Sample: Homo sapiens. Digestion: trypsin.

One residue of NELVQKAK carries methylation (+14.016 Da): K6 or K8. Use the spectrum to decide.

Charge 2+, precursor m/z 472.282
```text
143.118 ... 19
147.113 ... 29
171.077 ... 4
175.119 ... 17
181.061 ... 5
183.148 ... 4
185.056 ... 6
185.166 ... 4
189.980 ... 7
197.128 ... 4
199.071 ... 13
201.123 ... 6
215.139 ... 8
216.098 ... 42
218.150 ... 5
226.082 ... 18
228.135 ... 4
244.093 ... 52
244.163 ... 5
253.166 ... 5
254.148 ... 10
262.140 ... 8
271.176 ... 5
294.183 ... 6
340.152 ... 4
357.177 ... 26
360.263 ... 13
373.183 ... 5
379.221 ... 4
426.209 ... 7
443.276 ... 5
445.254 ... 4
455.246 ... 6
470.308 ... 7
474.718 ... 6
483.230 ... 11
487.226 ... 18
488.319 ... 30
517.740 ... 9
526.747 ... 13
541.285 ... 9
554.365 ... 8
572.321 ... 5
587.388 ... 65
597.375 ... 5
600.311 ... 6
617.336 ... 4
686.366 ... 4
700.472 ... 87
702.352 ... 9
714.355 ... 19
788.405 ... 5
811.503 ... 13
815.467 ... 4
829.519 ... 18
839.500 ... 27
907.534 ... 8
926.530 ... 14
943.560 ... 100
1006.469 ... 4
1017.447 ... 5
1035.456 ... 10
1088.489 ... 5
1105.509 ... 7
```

y1 at 147.113 and y2 at 218.150 can be explained by K6 but not by K8. The modification sits at K6, so the peptide is NELVQK[Methyl]AK.

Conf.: highly likely
Peak assignments: y1 = 147.113 | y2-17 = 201.123 | a2 = 216.098 | y2 = 218.150 | b2-18 = 226.082 | int VQ = 228.135 | b2 = 244.093 | int QK[Methyl] = 271.176 | b3-17 = 340.152 | b3 = 357.177 | y3 = 360.263 | y4-18 = 470.308 | y4 = 488.319 | y5 = 587.388 | y6 = 700.472 | y7-18 = 811.503 | y7 = 829.519 | prec = 943.560